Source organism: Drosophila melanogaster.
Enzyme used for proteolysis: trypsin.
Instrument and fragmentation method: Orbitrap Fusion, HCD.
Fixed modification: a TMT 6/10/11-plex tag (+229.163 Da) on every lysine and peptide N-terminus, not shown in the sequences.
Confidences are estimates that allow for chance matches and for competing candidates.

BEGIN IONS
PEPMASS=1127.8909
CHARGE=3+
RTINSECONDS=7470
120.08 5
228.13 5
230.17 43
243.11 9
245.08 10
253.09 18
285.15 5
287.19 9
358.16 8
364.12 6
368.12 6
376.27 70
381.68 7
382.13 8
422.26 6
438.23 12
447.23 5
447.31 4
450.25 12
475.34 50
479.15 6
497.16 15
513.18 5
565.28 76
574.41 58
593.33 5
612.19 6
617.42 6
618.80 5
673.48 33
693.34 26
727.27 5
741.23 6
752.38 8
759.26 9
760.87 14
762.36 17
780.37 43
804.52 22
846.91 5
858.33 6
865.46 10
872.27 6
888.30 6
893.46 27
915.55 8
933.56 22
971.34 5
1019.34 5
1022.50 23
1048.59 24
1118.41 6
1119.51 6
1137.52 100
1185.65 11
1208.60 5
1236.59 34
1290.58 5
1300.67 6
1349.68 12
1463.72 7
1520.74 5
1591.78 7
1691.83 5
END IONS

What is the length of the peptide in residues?
Peptide length = 26 residues.

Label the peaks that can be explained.
1137.52 = b8; 565.28 = b3; 376.27 = y1; 574.41 = y3; 475.34 = y2; 780.37 = b5; 230.17 = tag ion; 1236.59 = b9; 673.48 = y4; 893.46 = b6; 693.34 = b4; 1048.59 = y7; 1022.50 = b7; 933.56 = y6; 804.52 = y5; 253.09 = int. DH; 762.36 = b5-H2O; 497.16 = int. DEDH; 1349.68 = b10; 450.25 = b2; 1185.65 = y8; 865.46 = a6; 245.08 = int. ED; 243.11 = int. NGA; 287.19 = b1; 752.38 = a5; 358.16 = int. LED; 382.13 = int. EDH; 915.55 = y6-H2O; 1591.78 = b13; 1463.72 = b11; 422.26 = a2; 1300.67 = y9; 364.12 = int. EDH-H2O; 368.12 = int. DHD; 1119.51 = b8-H2O; 1520.74 = b12; 513.18 = int. HDEM; 228.13 = int. LN; 1208.60 = a9; 593.33 = y8^2; 285.15 = int. LNG; 120.08 = Imm-F

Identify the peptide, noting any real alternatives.
GYDQSLEDVLNGAVFDEDHDEMVVVK - 99%

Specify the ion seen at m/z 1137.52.
m/z 1137.52 represents b8, namely the first 8 residues (GYDQSLED), charge 1+.

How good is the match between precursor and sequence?
Referenced to the computed m/z of 1127.8902, the error is +0.6 ppm.

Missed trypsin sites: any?
No site was missed.